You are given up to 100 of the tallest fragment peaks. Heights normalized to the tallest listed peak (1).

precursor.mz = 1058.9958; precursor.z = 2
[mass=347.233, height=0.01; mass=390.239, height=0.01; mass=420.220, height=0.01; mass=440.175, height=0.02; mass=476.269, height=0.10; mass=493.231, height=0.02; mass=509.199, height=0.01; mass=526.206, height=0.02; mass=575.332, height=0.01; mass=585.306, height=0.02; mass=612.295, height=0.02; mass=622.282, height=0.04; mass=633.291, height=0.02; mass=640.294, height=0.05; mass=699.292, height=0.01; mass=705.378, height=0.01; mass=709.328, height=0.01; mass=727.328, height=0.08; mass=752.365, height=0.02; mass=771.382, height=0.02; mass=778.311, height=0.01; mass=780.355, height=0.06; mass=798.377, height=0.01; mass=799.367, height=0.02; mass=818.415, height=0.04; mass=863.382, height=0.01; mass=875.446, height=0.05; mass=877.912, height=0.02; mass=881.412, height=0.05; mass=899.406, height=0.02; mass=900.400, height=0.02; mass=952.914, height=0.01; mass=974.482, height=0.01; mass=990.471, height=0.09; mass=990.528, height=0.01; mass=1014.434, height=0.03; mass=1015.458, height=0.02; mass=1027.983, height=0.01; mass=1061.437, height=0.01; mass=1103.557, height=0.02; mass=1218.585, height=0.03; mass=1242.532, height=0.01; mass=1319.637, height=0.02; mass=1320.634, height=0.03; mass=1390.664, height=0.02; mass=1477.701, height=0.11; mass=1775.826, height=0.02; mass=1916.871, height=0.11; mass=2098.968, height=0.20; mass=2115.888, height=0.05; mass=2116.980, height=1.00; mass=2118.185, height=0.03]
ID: SIYEFSATDIDGNEVSLEK
Match confidence: firm
PTMs: none
Precursor error: -3.7 ppm
Matched intensity: 75%
Backbone bonds with an ion: 12 of 18
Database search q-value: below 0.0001
What each peak is: y(4) at 476.27; b(4) at 493.23; y(5) at 575.33; b(5)-H2O at 622.28; b(5) at 640.29; b(6)-H2O at 709.33; b(6) at 727.33; b(7)-H2O at 780.36; b(7) at 798.38; y(7) at 818.42; y(8) at 875.45; b(8)-H2O at 881.41; b(8) at 899.41; y(9) at 990.47; b(9) at 1014.43; y(10) at 1103.56; y(11) at 1218.59; b(11) at 1242.53; y(12) at 1319.64; y(12) isotope at 1320.63; y(13) at 1390.66; y(14) at 1477.70; y(17) at 1916.87; parent at 2116.98

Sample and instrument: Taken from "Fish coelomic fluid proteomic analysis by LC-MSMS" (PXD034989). The protein sample was treated with trypsin for digestion. Tandem mass spectra were obtained on timsTOF Pro.